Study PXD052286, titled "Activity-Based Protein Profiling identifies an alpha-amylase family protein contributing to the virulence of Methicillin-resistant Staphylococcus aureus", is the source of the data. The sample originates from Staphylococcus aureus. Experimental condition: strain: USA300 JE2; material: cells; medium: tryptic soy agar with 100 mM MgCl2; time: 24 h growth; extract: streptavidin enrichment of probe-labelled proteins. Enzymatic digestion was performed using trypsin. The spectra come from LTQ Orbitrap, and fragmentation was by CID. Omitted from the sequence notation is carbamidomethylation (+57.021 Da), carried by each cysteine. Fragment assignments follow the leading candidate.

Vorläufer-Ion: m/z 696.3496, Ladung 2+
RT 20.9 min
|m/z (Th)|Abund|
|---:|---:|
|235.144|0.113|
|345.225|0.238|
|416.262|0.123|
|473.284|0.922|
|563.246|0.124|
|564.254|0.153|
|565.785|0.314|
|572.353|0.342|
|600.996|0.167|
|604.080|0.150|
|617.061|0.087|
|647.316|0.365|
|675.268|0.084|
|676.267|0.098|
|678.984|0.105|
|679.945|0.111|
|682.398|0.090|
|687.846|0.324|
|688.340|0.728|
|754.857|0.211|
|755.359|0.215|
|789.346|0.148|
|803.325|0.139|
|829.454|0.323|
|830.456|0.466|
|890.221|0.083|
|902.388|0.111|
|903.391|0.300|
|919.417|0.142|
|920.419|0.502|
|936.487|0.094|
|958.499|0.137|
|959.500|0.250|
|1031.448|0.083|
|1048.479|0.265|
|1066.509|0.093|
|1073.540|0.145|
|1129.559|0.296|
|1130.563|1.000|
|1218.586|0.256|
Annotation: 345.23 (y3), 416.26 (y4), 473.28 (y5), 572.35 (y6), 829.45 (y8), 958.50 (y9), 1129.56 (y11), 563.25 (b5), 919.42 (b8), 675.27 (b6-NH3), 803.33 (b7-NH3), 902.39 (b8-NH3), 235.14 (a2)
Putative peptide: VYGNEEQVGAGIR
Match probability: 0.99
Formula: C59H94N18O21; Error: +0.4 ppm; Matched intensity: 31%; Order not shown by the fragments: V1-Y2, G3-N4, E6-Q7, G11-R13